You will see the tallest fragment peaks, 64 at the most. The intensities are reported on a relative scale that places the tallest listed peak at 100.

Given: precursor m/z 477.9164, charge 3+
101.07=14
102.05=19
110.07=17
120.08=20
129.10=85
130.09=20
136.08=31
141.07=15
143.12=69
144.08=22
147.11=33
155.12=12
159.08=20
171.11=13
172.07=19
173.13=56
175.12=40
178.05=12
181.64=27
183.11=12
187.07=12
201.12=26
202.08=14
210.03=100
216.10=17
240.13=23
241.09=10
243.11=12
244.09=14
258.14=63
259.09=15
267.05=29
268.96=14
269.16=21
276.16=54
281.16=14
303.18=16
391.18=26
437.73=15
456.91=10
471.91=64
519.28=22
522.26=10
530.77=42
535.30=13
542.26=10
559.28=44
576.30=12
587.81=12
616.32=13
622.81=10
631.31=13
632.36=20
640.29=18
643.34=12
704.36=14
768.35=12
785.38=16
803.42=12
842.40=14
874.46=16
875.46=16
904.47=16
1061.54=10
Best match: AVEEVTVE(+57.02)KNEK
Probability: 25%
Lower-ranked matches: AVEEVTVEK(+57.02)NEK (10%); other (65%)
Identified fragments under the best match: y1 147.11; y2 276.16; y5 704.36; y6 803.42; y7 904.47; y10^2+ 631.31; b2 171.11; y1-18 129.10; y1-17 130.09; y2-18 258.14; a2 143.12; parent-18^3+ 471.91; imm E 102.05

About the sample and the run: The sample was prepared from Mus musculus. Experimental condition: material: keratinocytes; genotype: Cre-inducible TurboID-MAP3K1 transgenic. The proteins underwent trypsin digestion. For these measurements the instrument was Orbitrap Eclipse and fragmentation was done by HCD.